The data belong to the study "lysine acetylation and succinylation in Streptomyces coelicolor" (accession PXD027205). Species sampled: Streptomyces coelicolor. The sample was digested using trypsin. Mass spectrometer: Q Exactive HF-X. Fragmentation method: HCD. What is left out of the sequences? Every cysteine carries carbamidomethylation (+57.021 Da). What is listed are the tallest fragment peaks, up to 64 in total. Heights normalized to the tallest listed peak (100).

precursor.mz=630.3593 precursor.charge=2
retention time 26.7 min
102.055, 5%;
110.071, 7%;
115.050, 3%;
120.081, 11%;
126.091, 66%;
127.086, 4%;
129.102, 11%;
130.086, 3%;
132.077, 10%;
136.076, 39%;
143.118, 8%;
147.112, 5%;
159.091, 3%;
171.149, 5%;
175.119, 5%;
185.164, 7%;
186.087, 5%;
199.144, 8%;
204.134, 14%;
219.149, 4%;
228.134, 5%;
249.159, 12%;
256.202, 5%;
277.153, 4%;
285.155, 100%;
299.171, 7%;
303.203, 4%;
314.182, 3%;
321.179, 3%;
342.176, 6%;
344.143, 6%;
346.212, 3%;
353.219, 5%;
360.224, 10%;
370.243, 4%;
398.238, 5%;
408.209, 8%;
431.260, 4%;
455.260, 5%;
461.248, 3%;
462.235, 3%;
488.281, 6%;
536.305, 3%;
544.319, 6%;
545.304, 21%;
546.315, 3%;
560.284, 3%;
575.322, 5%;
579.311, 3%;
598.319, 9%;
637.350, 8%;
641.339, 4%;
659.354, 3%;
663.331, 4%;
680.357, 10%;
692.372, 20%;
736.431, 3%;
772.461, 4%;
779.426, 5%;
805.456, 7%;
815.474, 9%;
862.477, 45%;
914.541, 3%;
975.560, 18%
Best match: GGK(ac)IGLFGGAGVGK
Estimated confidence: 0.99
Next best: none in contention
Modified residues: acetylation on K3
Elemental formula: C57H94N16O16
Precursor mass error: +0.5 ppm
Intensity explained: 60%
Bonds covered: 12 of 13
From protein: ATP synthase subunit beta (atpD, P0A300)
Taxon: Streptomyces coelicolor
Observed mass: 1258.704 Da
Peak identities:
- 115.050: b(2)
- 120.081: immonium F
- 126.091: immonium K(ac)-NH3
- 129.102: y(1)-H2O
- 130.086: y(1)-NH3
- 143.118: immonium K(ac)
- 147.112: y(1)
- 186.087: internal GGA
- 204.134: y(2)
- 228.134: internal GK(ac)
- 285.155: b(3)
- 303.203: y(3)
- 360.224: y(4)
- 370.243: a(4)
- 398.238: b(4)
- 431.260: y(5)
- 455.260: b(5)
- 488.281: y(6)
- 545.304: y(7)
- 692.372: y(8)
- 805.456: y(9)
- 862.477: y(10)
- 975.560: y(11)